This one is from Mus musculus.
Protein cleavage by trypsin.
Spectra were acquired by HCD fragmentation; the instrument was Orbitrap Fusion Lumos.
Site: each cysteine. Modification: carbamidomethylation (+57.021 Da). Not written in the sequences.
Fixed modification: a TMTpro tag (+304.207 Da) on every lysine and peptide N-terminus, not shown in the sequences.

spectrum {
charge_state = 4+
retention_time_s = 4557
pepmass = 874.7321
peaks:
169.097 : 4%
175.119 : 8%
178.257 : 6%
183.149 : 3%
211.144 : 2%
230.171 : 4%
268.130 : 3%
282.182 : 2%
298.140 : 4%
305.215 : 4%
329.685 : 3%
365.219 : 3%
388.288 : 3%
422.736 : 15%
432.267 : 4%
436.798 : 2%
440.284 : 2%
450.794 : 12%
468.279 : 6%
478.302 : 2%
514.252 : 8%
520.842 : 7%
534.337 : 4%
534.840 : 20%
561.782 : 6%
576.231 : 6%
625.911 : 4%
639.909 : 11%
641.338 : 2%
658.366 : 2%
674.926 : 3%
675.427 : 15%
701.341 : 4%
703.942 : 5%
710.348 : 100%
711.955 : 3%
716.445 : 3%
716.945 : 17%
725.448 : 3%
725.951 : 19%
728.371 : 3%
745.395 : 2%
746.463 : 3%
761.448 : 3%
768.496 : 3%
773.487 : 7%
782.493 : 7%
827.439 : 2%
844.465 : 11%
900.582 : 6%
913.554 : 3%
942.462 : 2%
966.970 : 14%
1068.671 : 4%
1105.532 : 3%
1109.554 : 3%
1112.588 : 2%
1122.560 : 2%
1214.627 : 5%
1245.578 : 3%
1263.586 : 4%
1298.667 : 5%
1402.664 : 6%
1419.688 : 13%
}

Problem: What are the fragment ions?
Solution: 175.12 y1 +R | 432.27 y3 +TR | 658.37 y5 +PE | 329.69 y5++ | 745.40 y6 +S | 844.47 y7 +V | 422.74 y7++ | 1122.56 y9 +YD | 561.78 y9++ | 1419.69 y12 +PAE | 710.35 y12++ | 966.97 y17++ | 1109.55 y20++ +ATL | 1214.63 y22++ +PL | 1298.67 y24++ +PA | 468.28 b1 +Y | 900.58 b2 +K | 450.79 b2++ | 1068.67 b4 +PA | 534.84 b4++ | 639.91 b6++ +PL | 675.43 b7++ +A | 725.95 b8++ +T | 782.49 b9++ +L | 641.34 y5-NH3 | 728.37 y6-NH3 | 827.44 y7-NH3 | 942.46 y8-NH3 | 1105.53 y9-NH3 | 1402.66 y12-NH3 | 701.34 y12-H2O++ | 716.95 b8-H2O++ | 773.49 b9-H2O++ | 440.28 a1 | 169.10 int. PA | 183.15 int. PL-CO | 211.14 int. PL | 282.18 int. APL | 298.14 int. PAE | 514.25 int. PSTLD | 576.23 int. PAEYD | 305.22 cleaved tag

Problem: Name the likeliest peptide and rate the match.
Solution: YKPAPLATLPSTLDPAEYDVSPETRR (confidence 99%)

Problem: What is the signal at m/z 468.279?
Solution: At m/z 468.279 the ion is b1, which denotes the first residue (Y), charge 1+.

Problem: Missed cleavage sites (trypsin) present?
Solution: 1 (after R25).

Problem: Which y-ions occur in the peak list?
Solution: y1, y3, y5, y6, y7, y9, y12, y17, y20, y22 and y24.